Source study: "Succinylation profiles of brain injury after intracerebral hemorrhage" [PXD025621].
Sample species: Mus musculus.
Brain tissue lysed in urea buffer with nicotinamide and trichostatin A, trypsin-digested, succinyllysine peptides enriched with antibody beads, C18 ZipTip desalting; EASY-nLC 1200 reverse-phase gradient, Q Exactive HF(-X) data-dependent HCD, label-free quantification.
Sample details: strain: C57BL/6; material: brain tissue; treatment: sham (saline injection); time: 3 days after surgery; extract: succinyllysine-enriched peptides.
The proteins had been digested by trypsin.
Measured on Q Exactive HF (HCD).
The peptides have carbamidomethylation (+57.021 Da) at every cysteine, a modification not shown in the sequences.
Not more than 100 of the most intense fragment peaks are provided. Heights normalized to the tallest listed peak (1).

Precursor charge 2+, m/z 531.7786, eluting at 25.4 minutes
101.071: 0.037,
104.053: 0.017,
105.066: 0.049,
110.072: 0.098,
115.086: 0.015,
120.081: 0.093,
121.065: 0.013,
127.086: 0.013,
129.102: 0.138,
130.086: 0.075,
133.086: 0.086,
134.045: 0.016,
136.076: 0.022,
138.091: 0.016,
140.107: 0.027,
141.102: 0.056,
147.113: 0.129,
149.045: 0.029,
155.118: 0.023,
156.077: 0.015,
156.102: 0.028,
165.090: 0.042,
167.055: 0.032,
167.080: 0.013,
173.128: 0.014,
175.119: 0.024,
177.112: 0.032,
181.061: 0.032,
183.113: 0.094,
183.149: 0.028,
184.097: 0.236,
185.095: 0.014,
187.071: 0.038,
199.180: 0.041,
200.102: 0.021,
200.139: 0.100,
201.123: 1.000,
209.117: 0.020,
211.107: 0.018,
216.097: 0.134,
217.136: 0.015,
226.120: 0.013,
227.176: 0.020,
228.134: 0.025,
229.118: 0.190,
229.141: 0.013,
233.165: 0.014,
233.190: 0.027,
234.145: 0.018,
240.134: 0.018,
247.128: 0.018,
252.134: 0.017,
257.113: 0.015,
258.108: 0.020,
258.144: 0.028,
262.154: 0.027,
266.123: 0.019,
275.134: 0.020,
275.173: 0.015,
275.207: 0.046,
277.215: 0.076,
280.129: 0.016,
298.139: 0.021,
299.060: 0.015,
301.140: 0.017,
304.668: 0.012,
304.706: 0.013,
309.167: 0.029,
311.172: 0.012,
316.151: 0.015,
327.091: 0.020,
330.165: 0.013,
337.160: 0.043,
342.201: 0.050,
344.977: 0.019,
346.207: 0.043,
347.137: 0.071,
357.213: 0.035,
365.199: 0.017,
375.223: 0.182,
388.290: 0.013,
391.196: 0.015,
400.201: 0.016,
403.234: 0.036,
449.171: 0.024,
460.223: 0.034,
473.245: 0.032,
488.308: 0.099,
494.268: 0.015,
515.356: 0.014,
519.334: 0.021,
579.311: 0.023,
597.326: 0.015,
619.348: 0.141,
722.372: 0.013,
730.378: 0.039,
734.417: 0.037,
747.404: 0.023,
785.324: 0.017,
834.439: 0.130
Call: DLSQMLK[+100.0160]K
Chance of being right: 99%
Molecular formula: C45H79N11O16S
Precursor mass error: -0.0 ppm
Intensity explained: 52%
Bonds covered: 6 of 7
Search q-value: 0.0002
Protein match: Syntaxin-binding protein 1 (Stxbp1, O08599)
Protein's organism: Mus musculus
Peak annotations:
201.123 a2
229.118 b2
375.223 y2
619.348 y4
129.102 y1-H2O
216.097 SQ internal
834.439 y6
147.113 y1
488.308 y3
130.086 y1-NH3
347.137 SQM internal
342.201 LK[+100.0160] internal
730.378 y5-NH3
101.071 Q immonium
357.213 y2-H2O
460.223 LSQM internal
473.245 MLK[+100.0160] internal
747.404 y5
298.139 b3-H2O
211.107 b2-H2O
104.053 M immonium
316.151 b3